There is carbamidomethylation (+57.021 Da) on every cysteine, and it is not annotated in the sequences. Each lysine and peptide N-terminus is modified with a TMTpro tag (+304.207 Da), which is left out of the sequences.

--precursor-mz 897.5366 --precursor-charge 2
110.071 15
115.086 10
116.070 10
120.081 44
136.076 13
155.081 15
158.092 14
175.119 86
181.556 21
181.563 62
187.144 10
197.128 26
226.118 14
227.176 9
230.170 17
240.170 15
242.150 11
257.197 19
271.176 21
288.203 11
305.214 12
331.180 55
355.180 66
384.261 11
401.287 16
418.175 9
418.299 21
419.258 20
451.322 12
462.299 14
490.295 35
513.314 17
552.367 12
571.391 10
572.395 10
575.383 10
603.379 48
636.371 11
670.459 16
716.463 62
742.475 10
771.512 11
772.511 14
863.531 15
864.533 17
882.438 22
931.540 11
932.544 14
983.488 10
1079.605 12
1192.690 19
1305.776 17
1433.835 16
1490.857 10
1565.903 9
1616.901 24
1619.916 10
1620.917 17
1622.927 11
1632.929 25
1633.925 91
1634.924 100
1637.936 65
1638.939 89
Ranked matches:
1) GGALLFCTVGILLR - almost certain
Modified residues: only the fixed ones | Molecular formula: C76[13C]7H141N19[15N]2O20S | Monoisotopic mass: 1793.0558 Da | Explained intensity: 32% | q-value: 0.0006 | Organism: Homo sapiens | Measured neutral mass: 1793.059 Da | Order taken from the database: G1-G2, G10-I11
Peak assignments:
110.071 15 ?
115.086 10 ?
116.070 10 ?
120.081 44 imm. F
136.076 13 ?
155.081 15 ?
158.092 14 y1-NH3
175.119 86 y1
181.556 21 ?
181.563 62 ?
187.144 10 ?
197.128 26 ?
226.118 14 ?
227.176 9 ?
230.170 17 ?
240.170 15 ?
242.150 11 GAL internal
257.197 19 ?
271.176 21 y2-NH3
288.203 11 y2
305.214 12 whole tag
331.180 55 ?
355.180 66 ?
384.261 11 y3-NH3
401.287 16 y3
418.175 9 CTVG internal
418.299 21 ?
419.258 20 b2
451.322 12 ?
462.299 14 a3
490.295 35 b3
513.314 17 ?
552.367 12 ?
571.391 10 y5
572.395 10 ?
575.383 10 a4
603.379 48 b4
636.371 11 ?
670.459 16 y6
716.463 62 b5
742.475 10 ?
771.512 11 y7
772.511 14 ?
863.531 15 b6
864.533 17 ?
882.438 22 ?
931.540 11 y8
932.544 14 ?
983.488 10 ?
1079.605 12 ?
1192.690 19 ?
1305.776 17 ?
1433.835 16 ?
1490.857 10 ?
1565.903 9 ?
1616.901 24 ?
1619.916 10 ?
1620.917 17 ?
1622.927 11 ?
1632.929 25 ?
1633.925 91 ?
1634.924 100 ?
1637.936 65 ?
1638.939 89 ?

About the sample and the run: The biological source of the sample is Homo sapiens. Sample details: strain: HEK293T; material: cell lysate; extract: DBIA-labelled cysteine peptides, streptavidin enrichment. Protease: trypsin. How were the spectra acquired? On Orbitrap Eclipse, using HCD.